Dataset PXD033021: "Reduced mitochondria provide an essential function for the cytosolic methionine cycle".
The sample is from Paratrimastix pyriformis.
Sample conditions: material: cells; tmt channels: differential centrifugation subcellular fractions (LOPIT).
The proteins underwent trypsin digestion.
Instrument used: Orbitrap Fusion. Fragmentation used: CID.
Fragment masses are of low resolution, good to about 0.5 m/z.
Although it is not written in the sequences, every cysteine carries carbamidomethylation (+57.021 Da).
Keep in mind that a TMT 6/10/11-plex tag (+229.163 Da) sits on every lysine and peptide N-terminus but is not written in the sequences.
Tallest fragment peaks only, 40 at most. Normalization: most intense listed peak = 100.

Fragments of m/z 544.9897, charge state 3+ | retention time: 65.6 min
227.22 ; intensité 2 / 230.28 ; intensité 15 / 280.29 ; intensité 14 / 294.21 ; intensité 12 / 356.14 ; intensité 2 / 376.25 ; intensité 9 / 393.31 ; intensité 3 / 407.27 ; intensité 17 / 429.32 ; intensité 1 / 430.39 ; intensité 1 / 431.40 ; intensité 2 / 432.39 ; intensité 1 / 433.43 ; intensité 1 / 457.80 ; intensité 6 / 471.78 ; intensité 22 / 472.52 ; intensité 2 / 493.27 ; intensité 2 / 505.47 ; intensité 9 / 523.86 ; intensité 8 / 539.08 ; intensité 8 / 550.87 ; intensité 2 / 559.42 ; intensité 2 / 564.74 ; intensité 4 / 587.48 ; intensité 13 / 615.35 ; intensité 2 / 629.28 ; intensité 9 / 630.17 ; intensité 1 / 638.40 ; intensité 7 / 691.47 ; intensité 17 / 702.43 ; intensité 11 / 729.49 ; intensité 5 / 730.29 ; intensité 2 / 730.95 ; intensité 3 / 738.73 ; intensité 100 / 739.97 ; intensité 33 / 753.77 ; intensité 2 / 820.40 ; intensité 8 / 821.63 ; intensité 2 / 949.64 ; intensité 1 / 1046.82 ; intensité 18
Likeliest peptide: KPEEWEK
Match confidence: 0.99
Other contenders: nothing close
Mods: only the fixed ones | Formula: C67[13C]12H124N13[15N]3O20 | Precursor error: -1.1 ppm | Explained intensity: 41% | Backbone bonds with an ion: 5 of 6 | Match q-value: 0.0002 | From protein: FERM domain-containing protein (PAPYR_3103, A0ABQ8UT07) | Position in protein: 156-162 | Observed mass: 1631.947 Da | Order not shown by the fragments: P2-E3
Ion assignments:
294.21  b1++
376.25  y1
407.27  b3++
471.78  b4++
505.47  y2
523.86  y6++
539.08  precursor-H2O+++
564.74  b5++
587.48  b1
629.28  b6++
691.47  y3
820.40  y4
1046.82  y6